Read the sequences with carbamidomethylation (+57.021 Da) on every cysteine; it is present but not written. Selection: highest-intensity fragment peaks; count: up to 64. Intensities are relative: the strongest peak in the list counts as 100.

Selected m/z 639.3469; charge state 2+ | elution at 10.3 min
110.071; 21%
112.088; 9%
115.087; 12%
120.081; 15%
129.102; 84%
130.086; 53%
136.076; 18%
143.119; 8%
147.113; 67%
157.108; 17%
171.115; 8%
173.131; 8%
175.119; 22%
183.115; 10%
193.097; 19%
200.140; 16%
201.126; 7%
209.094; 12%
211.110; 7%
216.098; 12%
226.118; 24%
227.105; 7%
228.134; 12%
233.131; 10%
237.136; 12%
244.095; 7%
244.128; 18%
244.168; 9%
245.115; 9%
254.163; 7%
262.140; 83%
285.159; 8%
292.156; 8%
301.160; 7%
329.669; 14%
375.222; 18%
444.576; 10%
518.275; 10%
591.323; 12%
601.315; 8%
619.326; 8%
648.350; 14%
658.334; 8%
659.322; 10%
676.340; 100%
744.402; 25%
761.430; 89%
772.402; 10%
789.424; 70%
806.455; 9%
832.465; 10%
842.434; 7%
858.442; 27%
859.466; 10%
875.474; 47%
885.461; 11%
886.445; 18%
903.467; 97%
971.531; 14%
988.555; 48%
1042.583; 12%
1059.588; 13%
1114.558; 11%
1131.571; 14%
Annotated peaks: {"b6": 676.34, "b8": 903.47, "a7": 761.43, "y1-H2O": 129.10, "y2": 262.14, "b7": 789.42, "y1": 147.11, "y1-NH3": 130.09, "a8": 875.47, "y2-H2O": 244.13, "y3": 375.22, "b8-NH3": 886.45, "immonium Y": 136.08, "int(LN-CO)": 200.14, "a6": 648.35, "b6-H2O 2+": 329.67, "b10": 1131.57, "int(LN)": 228.13, "a5": 591.32, "b2-NH3": 237.14, "b8-H2O": 885.46, "b10-NH3": 1114.56, "b4": 518.28, "b7-NH3": 772.40, "b6-NH3": 659.32, "y2-NH3": 245.12, "immonium R-NH3": 112.09, "int(GL)": 171.12, "b5": 619.33, "b6-H2O": 658.33, "int(GL-CO)": 143.12, "b5-H2O": 601.32, "b2": 254.16, "b5-H2O 2+": 301.16}
Peptide call: RPYTTGLNLDK
Estimated confidence: 99%
Mods: none | Explained intensity: 70% | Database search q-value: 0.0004 | Protein: dihydrolipoyl dehydrogenase (CLF_110627, H2KSW9) | Position in protein: 77-87

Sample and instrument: Organisms in this study: Rattus norvegicus and Clonorchis sinensis. Recorded for this sample: time: adult stage. Digestion was done with trypsin. Acquisition instrument: LTQ Orbitrap Elite.